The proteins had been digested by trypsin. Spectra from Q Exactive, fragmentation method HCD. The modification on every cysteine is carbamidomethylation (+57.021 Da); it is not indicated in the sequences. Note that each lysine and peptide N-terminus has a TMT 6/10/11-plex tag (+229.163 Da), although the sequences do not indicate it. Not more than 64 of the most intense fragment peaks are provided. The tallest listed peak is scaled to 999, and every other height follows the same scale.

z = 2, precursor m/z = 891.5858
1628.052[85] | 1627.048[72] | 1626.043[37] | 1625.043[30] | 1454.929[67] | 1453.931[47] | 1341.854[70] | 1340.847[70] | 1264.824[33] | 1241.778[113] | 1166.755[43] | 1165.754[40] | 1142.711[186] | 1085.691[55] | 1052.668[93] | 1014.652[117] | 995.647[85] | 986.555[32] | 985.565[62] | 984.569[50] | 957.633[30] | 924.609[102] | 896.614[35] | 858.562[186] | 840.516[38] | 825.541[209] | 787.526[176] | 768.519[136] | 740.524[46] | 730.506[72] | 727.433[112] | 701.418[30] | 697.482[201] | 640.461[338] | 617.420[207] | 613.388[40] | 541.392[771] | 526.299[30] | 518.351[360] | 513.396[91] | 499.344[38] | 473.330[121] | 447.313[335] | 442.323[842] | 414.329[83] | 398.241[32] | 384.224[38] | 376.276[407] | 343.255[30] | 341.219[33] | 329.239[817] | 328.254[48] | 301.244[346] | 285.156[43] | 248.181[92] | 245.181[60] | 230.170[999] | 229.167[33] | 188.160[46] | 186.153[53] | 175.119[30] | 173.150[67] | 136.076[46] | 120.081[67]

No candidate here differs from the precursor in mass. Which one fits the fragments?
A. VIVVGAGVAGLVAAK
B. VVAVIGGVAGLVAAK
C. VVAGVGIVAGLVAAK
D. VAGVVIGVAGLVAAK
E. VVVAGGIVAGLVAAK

Answer: A

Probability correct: 99%
Annotated peaks: 376.276 [y1], 447.313 [y2], 518.351 [y3], 617.420 [y4], 730.506 [y5], 787.526 [y6], 858.562 [y7], 957.633 [y8], 1014.652 [y9], 1085.691 [y10], 1142.711 [y11], 1241.778 [y12], 1340.847 [y13], 1453.931 [y14], 329.239 [b1], 442.323 [b2], 541.392 [b3], 640.461 [b4], 697.482 [b5], 768.519 [b6], 825.541 [b7], 924.609 [b8], 995.647 [b9], 1052.668 [b10], 1165.754 [b11], 1264.824 [b12], 301.244 [a1], 414.329 [a2], 513.396 [a3], 740.524 [a6], 896.614 [a8], 285.156 [int VGAG], 341.219 [int VAGL], 230.170 [intact tag], 1166.755 [b11 13C], 1341.854 [y13 13C], 1454.929 [y14 13C]